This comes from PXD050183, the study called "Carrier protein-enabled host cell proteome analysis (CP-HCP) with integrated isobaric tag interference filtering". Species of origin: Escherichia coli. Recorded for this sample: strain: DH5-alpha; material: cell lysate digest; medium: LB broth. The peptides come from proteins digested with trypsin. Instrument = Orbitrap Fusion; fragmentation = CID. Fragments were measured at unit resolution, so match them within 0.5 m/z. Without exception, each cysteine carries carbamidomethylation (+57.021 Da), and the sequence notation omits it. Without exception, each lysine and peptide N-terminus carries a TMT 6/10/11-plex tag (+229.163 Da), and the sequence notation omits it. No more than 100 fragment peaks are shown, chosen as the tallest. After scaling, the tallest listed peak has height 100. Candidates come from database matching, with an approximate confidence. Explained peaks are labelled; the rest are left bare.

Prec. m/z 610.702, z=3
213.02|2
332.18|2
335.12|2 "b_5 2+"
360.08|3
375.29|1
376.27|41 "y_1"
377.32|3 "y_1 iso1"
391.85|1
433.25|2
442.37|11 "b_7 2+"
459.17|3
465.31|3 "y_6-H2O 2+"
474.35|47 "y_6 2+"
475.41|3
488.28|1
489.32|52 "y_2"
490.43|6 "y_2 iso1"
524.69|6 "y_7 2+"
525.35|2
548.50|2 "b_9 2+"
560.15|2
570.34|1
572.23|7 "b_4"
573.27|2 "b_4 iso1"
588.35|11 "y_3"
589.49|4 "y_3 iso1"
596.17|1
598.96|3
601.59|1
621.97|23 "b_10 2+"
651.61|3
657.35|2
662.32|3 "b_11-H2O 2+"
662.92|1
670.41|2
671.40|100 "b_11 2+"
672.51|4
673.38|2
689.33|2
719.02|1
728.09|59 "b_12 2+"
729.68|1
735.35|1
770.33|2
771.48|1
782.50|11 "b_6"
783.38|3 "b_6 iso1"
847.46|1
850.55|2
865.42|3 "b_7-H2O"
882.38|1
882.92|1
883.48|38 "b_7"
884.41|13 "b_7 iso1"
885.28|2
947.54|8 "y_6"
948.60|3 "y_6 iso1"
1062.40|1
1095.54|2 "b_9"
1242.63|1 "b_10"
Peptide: VGDAPITPDFVLK
Probability correct: 0.99
Chemical formula: C80[13C]8H142N16[15N]2O23
Matched intensity: 88%
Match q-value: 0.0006
Protein match: Phosphoglucosamine mutase (glmM, Q8X9L2)
Precursor neutral mass: 1829.084 Da
Order not shown by the fragments: V1-A4, P8-D9